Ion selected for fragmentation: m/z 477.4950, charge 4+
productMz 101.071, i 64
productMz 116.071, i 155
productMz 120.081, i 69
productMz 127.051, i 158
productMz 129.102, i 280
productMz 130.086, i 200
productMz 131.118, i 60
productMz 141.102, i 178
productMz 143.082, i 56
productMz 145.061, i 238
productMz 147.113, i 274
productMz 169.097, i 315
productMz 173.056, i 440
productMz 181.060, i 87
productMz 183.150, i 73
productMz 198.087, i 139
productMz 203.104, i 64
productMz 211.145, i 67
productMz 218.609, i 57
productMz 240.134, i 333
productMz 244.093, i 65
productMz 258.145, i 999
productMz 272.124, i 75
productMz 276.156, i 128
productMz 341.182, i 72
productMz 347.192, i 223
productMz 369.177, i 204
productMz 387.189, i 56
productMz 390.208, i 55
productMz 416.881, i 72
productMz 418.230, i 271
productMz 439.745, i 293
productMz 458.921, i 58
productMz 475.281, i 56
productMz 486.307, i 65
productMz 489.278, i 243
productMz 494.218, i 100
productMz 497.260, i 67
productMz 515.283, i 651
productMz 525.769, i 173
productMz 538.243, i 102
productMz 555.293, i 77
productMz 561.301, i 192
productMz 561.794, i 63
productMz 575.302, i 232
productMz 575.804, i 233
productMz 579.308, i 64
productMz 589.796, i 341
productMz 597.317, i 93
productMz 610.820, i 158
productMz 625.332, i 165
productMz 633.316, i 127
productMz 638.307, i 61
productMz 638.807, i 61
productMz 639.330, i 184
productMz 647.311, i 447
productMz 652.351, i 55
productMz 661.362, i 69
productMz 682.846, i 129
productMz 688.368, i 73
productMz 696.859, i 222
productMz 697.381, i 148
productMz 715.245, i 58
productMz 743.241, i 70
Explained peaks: 147.11 -> y1, 276.16 -> y2, 347.19 -> y3, 418.23 -> y4, 515.28 -> y5, 258.15 -> y5^2+, 555.29 -> y16^3+, 173.06 -> b2, 244.09 -> b3, 647.31 -> b13^2+, 129.10 -> y1-18, 130.09 -> y1-17, 638.31 -> b13-18^2+, 145.06 -> a2, 141.10 -> internal PA-28, 143.08 -> internal AA, 169.10 -> internal PA, 183.15 -> internal PL-28, 211.15 -> internal PL, 240.13 -> internal PAA, 272.12 -> internal AAE, 369.18 -> internal PAAE, 486.31 -> internal FIKP, 120.08 -> imm. F, 638.81 -> b13-18^2+ M+1
Best candidate: DGAGDVAFIKPLAVPAAEK with a calcium ion in place of two protons (+37.947 Da) (unlocalised) (prob. 40%)

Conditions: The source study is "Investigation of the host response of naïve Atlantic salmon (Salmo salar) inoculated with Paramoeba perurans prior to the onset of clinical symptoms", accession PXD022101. Organism of origin: Salmo salar. Conditions of this sample: material: blood serum. Cleavage enzyme: trypsin. The spectra come from Q Exactive, and fragmentation was by HCD.